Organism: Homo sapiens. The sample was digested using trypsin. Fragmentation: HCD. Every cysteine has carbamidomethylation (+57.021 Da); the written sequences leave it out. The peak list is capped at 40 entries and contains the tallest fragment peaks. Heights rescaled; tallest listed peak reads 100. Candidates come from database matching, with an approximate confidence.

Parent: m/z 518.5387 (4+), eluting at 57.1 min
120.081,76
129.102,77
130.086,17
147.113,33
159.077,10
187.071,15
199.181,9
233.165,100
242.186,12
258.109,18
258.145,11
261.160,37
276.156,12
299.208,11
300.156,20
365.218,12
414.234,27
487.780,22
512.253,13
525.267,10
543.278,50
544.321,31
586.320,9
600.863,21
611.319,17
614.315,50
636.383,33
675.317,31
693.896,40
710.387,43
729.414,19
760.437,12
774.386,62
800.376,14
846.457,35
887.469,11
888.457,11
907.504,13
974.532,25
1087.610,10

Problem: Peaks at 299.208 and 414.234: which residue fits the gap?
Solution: Subtraction gives 115.026, which matches the residue mass of aspartate (D) (115.027).

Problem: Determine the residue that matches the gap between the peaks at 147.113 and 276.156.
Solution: Delta = 129.043; match: glutamate (E) (residue mass 129.043).

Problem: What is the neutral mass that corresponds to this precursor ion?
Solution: Result 2070.126 Da; calc: (m/z − 1.00728) × 4.

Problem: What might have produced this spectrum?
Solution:
1) KAVDEAADALLKAKEELEK | almost certain, 99%

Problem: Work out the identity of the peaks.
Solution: 129.10 [y1-18], 130.09 [y1-17], 147.11 [y1], 159.08 [internal-AD-28], 187.07 [internal-AD], 242.19 [internal-LK], 258.11 [internal-AAD], 258.15 [y2-18], 276.16 [y2], 299.21 [b3], 300.16 [internal-DAL], 414.23 [b4], 487.78 [y8(2+)], 525.27 [b5-18], 543.28 [b5], 544.32 [y9(2+)], 586.32 [a6], 600.86 [y10(2+)], 614.32 [b6], 636.38 [y11(2+)], 693.90 [y12(2+)], 729.41 [y13(2+)], 800.38 [b8], 846.46 [y7]

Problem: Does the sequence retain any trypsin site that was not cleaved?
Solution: Missed cleavage count: 3; located after K1, K12 and K14.

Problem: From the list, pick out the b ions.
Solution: b3, b4, b5, b6 and b8.

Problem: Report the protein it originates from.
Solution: MICOS complex subunit MIC60 (IMMT, Q16891), residues 286 to 304.